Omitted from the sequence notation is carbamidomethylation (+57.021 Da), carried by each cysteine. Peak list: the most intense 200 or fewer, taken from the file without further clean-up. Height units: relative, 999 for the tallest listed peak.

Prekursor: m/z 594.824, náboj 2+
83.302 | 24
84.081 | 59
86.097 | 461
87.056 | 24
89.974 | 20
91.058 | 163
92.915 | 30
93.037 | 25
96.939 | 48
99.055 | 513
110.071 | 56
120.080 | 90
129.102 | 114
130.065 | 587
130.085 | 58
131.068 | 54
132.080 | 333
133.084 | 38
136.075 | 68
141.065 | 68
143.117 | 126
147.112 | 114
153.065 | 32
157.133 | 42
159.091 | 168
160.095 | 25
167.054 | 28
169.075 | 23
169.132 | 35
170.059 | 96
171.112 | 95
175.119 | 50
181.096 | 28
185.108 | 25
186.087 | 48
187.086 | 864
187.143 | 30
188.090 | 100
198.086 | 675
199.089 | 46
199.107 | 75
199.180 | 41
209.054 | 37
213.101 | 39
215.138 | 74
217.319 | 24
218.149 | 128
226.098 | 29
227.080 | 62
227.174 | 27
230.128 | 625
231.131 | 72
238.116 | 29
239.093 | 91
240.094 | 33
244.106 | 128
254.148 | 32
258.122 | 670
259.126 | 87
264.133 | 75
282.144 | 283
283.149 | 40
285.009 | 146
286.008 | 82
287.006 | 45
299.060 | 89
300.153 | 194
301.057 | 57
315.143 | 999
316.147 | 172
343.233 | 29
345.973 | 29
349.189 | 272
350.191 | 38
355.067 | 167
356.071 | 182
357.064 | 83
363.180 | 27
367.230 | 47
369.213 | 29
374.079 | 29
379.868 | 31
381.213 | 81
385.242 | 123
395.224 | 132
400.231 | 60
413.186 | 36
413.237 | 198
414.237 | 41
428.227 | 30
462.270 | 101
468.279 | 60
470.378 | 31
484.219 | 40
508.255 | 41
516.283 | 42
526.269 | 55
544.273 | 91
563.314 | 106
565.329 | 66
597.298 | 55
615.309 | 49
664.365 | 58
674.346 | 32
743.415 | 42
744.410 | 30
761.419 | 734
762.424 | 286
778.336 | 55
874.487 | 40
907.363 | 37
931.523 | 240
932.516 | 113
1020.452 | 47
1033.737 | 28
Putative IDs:
- AWGLPTTIMAK, 99%
Molecular formula: C55H89N13O14S | Cleavages seen: 9 of 10 | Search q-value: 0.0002 | Measured neutral mass: 1187.633 Da
Peak assignments: 84.081 [immonium K-NH3], 86.097 [immonium L/I], 129.102 [y1-H2O], 130.085 [y1-NH3], 147.112 [y1], 159.091 [immonium W], 160.095 [immonium W isotope], 218.149 [y2], 230.128 [a2], 231.131 [a2 isotope], 258.122 [b2], 259.126 [b2 isotope], 282.144 [internal PTT-H2O], 283.149 [internal PTT-H2O isotope], 300.153 [internal PTT], 315.143 [b3], 316.147 [b3 isotope], 349.189 [y3], 350.191 [y3 isotope], 369.213 [internal GLPT], 381.213 [y7^2+], 400.231 [a4], 413.237 [internal LPTT], 414.237 [internal LPTT isotope], 428.227 [b4], 462.270 [y4], 544.273 [internal PTTIM], 563.314 [y5], 664.365 [y6], 743.415 [y7-H2O], 761.419 [y7], 762.424 [y7 isotope], 931.523 [y9]

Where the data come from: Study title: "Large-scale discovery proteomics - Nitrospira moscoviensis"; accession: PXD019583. The sample comes from Nitrospira moscoviensis. Sample details: run type: fraction series; strain: M-1; genome: NZ_CP011801.1; material: cells; medium: NOB mineral salts medium with nitrite; setting: membrane bioreactor, steady state; extract: soluble protein fraction, high pH reversed-phase fractionated; fraction: high pH fraction 7. Digestion: trypsin. Note that the instrument was Q Exactive.